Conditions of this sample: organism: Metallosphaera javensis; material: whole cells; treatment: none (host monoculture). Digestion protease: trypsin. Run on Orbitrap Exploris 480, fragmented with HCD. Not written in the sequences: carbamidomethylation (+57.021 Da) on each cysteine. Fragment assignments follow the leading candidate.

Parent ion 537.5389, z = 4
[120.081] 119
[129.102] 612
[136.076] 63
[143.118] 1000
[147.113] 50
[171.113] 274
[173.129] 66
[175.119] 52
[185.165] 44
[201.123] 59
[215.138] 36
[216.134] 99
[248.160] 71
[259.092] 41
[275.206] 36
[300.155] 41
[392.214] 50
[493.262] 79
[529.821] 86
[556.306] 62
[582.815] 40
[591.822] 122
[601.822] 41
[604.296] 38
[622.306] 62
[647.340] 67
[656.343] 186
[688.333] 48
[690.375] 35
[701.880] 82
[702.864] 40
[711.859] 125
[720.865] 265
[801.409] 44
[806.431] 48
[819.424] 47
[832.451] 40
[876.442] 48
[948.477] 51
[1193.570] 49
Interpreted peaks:
147.113	y1
275.206	y2
832.451	y7
601.822	y10^2
701.880	y12^2
171.113	b2
129.102	y1-H2O
143.118	a2
120.081	immonium F
Call: LGADQFITVEIQKQEGDKK (highly likely, 90%)
PTMs: none
Calculated monoisotopic mass: 2146.1270 Da
Bond coverage: 6 of 18
Order not shown by the fragments: L1-G2, A3-I7, T8-V9, E10-Q12, K13-D17